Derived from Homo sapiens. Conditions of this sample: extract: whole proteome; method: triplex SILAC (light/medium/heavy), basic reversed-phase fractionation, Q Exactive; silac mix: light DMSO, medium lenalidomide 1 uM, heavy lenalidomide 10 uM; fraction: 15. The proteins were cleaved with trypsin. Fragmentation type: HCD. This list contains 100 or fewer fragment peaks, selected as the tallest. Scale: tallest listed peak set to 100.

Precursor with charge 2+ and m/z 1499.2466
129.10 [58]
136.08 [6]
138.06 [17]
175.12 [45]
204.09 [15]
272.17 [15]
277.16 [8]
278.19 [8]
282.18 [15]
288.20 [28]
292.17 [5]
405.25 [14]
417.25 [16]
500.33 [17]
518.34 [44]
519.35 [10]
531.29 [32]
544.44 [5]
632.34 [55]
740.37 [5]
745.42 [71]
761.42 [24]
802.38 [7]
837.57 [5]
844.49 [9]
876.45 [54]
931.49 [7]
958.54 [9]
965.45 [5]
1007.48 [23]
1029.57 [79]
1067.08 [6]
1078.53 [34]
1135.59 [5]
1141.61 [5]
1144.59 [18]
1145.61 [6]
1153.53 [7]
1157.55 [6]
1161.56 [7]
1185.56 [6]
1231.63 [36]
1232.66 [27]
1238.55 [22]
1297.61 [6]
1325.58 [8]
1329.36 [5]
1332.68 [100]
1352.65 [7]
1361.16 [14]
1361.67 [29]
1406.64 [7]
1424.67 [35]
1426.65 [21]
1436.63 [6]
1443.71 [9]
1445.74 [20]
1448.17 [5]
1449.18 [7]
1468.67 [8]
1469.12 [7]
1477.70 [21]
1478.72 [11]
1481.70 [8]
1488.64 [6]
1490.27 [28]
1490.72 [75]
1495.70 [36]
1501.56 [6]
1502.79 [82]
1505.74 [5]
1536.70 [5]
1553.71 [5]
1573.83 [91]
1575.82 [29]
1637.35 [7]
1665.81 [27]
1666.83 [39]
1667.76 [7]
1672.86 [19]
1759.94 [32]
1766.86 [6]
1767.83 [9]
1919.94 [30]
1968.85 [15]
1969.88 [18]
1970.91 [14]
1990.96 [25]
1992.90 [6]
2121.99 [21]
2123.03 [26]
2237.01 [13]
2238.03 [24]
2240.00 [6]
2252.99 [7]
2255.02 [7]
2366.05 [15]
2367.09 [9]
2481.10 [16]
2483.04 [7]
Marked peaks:
y1: 175.12
y2: 288.20
y3: 417.25
y4: 531.29
y5: 632.34
y6: 745.42
y7: 844.49
y8: 958.54
y9: 1029.57
y10: 1144.59
y11: 1231.63
y12: 1332.68
y13: 1445.74
y14: 1502.79
y15: 1573.83
y16: 1672.86
y17: 1759.94
y18: 1919.94
y19: 1990.96
y20: 2121.99
y22: 2366.05
y25^2: 1361.16
b2: 277.16
b3: 405.25
b4: 518.34
b6: 761.42
b7: 876.45
b8: 1007.48
b9: 1078.53
b10: 1238.55
b11: 1325.58
b12: 1424.67
b13: 1495.70
b15: 1665.81
b16: 1766.86
y25-NH3^2: 1352.65
b4-H2O: 500.33
b12-H2O: 1406.64
b13-H2O: 1477.70
p-NH3^2: 1490.72
internal YK: 292.17
Imm-Y: 136.08
y25^2 isotope: 1361.67
b15 isotope: 1666.83
ID: IYKLNEDMAC[+57.0215]SVAGITSDANVLTNELR
How sure: 99%
Mods: carbamidomethylation on C10
From protein: Proteasome subunit alpha type-4 (PSMA4, P25789)
Location: 65-91
Organism: Homo sapiens
Measured neutral mass: 2996.479 Da
Order taken from the database: I1-Y2